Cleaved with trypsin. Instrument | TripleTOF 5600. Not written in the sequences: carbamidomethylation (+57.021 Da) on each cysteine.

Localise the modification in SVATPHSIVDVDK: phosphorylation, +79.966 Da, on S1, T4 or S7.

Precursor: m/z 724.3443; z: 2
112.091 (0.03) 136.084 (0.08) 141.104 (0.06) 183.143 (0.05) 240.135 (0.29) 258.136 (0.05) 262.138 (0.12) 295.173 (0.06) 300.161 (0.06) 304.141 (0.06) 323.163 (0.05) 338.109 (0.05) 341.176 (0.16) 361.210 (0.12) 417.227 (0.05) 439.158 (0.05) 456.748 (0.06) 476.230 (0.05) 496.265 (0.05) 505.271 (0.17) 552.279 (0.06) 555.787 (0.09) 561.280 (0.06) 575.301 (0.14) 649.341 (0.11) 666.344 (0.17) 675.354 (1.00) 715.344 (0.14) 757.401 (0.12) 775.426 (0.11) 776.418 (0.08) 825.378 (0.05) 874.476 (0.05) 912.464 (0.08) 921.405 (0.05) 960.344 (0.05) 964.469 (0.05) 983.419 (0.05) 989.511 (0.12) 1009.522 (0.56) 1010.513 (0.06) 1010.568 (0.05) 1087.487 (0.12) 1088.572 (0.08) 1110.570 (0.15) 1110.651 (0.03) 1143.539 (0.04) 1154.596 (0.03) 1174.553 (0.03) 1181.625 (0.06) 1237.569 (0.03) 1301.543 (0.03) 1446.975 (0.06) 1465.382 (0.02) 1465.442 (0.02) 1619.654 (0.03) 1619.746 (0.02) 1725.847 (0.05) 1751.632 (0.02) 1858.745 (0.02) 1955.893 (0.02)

The modified site is S1, giving S(ph)VATPHSIVDVDK. A modification at S1 accounts for y10++ at 555.787, y10+ at 1110.570 and y11+ at 1181.625, whereas one at T4 does not. Localization to S1 is in line with y9++ at 505.271, y9+ at 1009.522 and y10+ at 1110.570; localization to S7 is not.

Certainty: very high
Peak assignments:
| m/z | ion |
|---|---|
| 240.14 | b3-H3PO4+ |
| 262.14 | y2+ |
| 338.11 | b3+ |
| 341.18 | b4-H3PO4+ |
| 361.21 | y3+ |
| 439.16 | b4+ |
| 456.75 | y8++ |
| 476.23 | y4+ |
| 496.27 | y9-H2O++ |
| 505.27 | y9++ |
| 555.79 | y10++ |
| 575.30 | y5+ |
| 675.35 | p-H3PO4++ |
| 715.34 | p-H2O++ |
| 757.40 | y7-H2O+ |
| 775.43 | y7+ |
| 874.48 | b9-H3PO4+ |
| 912.46 | y8+ |
| 989.51 | b10-H3PO4+ |
| 1009.52 | y9+ |
| 1087.49 | b10+ |
| 1088.57 | b11-H3PO4+ |
| 1110.57 | y10+ |
| 1181.63 | y11+ |